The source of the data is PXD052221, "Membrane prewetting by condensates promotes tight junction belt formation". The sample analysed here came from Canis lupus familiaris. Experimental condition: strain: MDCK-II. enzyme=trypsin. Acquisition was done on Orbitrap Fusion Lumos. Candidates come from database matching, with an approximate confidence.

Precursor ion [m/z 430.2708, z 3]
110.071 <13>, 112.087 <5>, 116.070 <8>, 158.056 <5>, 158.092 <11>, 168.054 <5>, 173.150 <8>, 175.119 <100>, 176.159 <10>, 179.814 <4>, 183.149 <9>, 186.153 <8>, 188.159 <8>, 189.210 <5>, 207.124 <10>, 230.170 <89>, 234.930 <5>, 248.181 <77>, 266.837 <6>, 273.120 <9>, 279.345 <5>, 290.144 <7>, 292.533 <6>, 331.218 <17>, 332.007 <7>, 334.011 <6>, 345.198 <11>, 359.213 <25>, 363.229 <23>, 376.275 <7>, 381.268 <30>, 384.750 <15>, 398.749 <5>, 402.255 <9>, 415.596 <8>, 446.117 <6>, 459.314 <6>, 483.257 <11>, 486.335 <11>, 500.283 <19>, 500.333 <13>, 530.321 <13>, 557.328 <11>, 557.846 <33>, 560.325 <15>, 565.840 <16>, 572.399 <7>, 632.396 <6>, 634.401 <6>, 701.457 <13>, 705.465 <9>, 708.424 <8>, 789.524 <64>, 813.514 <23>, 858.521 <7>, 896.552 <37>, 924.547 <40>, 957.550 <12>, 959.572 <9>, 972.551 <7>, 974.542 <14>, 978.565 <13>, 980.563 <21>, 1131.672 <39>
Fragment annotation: 175.119 -> y1; 290.144 -> y2; 500.283 -> y4; 331.218 -> b1; 789.524 -> b3; 500.333 -> b5^2+; 557.846 -> b6^2+; 158.092 -> y1-NH3; 273.120 -> y2-NH3; 483.257 -> y4-NH3; 112.087 -> immonium R-NH3; 230.170 -> intact tag
Candidate sequences:
- (tmt)-TTK(tmt)PLDR, more likely than not
Neutral mass: 1287.791 Da